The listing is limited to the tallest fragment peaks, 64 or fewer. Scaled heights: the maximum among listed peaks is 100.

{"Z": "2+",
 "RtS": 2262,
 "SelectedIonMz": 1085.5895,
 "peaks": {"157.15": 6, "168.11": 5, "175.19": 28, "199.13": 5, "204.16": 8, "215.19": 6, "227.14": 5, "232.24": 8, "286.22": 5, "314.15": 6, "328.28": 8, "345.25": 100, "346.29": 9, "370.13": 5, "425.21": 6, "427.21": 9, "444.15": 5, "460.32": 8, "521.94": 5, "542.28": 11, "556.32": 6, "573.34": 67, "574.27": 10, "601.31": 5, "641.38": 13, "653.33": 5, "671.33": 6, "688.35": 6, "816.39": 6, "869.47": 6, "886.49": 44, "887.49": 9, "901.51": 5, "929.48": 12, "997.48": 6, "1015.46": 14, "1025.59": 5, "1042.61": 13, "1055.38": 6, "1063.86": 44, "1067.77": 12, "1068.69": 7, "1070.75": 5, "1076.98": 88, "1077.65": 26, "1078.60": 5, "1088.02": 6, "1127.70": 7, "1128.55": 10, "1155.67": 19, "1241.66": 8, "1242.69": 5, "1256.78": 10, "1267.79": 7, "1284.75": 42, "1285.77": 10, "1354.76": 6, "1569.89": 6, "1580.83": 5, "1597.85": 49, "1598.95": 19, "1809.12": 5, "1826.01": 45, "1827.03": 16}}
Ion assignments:
ion	m/z
y1	175.19
y2	232.24
y3	345.25
y4	460.32
y5	573.34
y8	886.49
y9	1015.46
y10	1128.55
y11	1241.66
y12	1354.76
b2	286.22
b5	601.31
b7	816.39
b8	929.48
b9	1042.61
b9²⁺	521.94
b10	1155.67
b11	1284.75
b14	1597.85
b16	1826.01
y1-H2O	157.15
y2-NH3	215.19
y3-NH3	328.28
y5-NH3	556.32
y8-NH3	869.47
y9-H2O	997.48
b3-NH3	370.13
b9-NH3	1025.59
b11-NH3	1267.79
b14-NH3	1580.83
a8	901.51
a10	1127.70
a11	1256.78
p-H2O²⁺	1076.98
y5 iso1	574.27
y8 iso1	887.49
y11 iso1	1242.69
b11 iso1	1285.77
b14 iso1	1598.95
b16 iso1	1827.03
Sequence: RETTISQLLIEPTDLDIGR, 0.99
Molecular formula: C93H160N26O33 | Theoretical neutral mass: 2169.1641 Da | Matched intensity: 77% | Bonds covered: 12 of 18 | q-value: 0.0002 | Species: Mus musculus

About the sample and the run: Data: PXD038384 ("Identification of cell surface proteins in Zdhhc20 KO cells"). The sample originates from Mus musculus. Cell surface proteins biotinylated with Sulfo-NHS-SS-biotin and enriched, then digested; about 1 µg loaded on Evotips and separated on an Evosep One (15 cm column, 44 min) coupled to an Orbitrap Fusion Lumos, positive mode, with ion trap CID MS2. Sample conditions: material: pancreatic cancer cells; genotype: wild type (parental); extract: cell surface biotinylation enrichment. Digestion enzyme: trypsin. MS2 spectra: HCD, acquired on Orbitrap Fusion Lumos. The fragment scans are low resolution (about ±0.5 m/z).